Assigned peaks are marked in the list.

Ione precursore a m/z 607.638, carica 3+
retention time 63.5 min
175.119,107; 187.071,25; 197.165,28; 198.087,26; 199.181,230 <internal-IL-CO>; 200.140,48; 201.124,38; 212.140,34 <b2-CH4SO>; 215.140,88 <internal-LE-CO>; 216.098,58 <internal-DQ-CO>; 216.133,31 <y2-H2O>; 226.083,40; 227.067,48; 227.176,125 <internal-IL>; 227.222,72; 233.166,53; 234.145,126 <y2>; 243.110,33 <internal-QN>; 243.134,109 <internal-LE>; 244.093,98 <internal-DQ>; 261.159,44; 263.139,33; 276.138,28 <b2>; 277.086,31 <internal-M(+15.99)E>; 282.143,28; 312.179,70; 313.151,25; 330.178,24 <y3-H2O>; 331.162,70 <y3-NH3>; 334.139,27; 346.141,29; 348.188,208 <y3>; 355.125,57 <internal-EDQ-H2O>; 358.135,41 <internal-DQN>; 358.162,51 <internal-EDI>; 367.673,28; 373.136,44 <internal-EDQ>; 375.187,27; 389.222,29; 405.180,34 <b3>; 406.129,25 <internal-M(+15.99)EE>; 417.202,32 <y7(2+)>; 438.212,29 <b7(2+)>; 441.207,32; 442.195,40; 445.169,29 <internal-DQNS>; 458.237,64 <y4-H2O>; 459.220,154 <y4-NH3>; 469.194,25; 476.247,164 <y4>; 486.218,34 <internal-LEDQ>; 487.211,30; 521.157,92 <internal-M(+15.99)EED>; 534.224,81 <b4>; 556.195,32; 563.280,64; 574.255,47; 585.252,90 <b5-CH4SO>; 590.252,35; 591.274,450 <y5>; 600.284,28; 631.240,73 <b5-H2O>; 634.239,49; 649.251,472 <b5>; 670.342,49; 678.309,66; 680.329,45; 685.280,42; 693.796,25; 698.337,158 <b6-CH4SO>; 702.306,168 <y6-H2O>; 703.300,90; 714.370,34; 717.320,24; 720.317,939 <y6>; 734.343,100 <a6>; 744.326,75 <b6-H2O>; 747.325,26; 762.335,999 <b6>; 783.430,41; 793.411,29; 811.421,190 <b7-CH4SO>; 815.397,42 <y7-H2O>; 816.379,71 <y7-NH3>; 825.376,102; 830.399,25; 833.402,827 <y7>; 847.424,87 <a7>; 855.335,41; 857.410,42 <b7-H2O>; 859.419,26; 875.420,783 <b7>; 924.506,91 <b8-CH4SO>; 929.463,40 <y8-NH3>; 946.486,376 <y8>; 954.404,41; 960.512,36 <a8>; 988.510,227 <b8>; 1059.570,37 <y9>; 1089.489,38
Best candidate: KM(+15.99)EEDILLLEDQNSK - near certain
Modified residues: oxidation on M2; Elemental formula: C76H129N19O30S; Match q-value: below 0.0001; Species: Danio rerio; Precursor neutral mass: 1819.892 Da; Order not shown by the fragments: K1-M2, S14-K15

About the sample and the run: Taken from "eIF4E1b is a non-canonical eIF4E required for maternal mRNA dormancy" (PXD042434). Taxon: Danio rerio. Protease: trypsin. Fragmentation = HCD.